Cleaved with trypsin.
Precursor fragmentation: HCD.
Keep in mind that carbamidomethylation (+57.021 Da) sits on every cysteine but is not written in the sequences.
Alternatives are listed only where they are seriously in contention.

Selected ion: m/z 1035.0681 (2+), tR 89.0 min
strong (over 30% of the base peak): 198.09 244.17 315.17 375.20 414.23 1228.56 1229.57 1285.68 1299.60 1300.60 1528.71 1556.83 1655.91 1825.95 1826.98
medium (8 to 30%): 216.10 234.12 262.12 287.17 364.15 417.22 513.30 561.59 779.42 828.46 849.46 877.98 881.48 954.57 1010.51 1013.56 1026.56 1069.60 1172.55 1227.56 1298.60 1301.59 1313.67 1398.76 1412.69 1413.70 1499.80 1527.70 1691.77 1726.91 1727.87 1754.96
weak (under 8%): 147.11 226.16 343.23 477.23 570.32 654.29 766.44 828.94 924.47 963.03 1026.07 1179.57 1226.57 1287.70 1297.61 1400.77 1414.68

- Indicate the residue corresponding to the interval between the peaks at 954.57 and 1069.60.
  The separation is 115.03, consistent with aspartate (D) at residue mass 115.03.

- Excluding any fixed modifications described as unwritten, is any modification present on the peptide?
  Yep: carbamylation on the N-terminus.

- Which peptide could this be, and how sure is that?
  (carb)-TAVVVGTITDDVRVQEVPK - 99%

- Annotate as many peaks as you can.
    147.11 y1
  244.17 y2
  343.23 y3
  954.57 y8
  1069.60 y9
  1285.68 y11
  1398.76 y12
  1499.80 y13
  1556.83 y14
  1655.91 y15
  828.46 y15^2
  1754.96 y16
  877.98 y16^2
  963.03 y18^2
  216.10 b2
  315.17 b3
  414.23 b4
  513.30 b5
  570.32 b6
  1726.91 b16
  1825.95 b17
  226.16 y2-H2O
  198.09 b2-H2O
  287.17 a3
  1026.07 p-H2O^2
  1026.56 p-NH3^2

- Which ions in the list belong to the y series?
  y1, y2, y3, y8, y9, y11, y12, y13, y14, y15, y16 and y18.

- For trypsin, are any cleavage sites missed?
  The sequence shows 1: after R13.

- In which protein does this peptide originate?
  Large ribosomal subunit protein eL18 (RPL18, Q07020), residues 79 to 97.

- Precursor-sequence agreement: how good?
  The m/z should be 1035.0655 in theory, so the error is +2.5 ppm.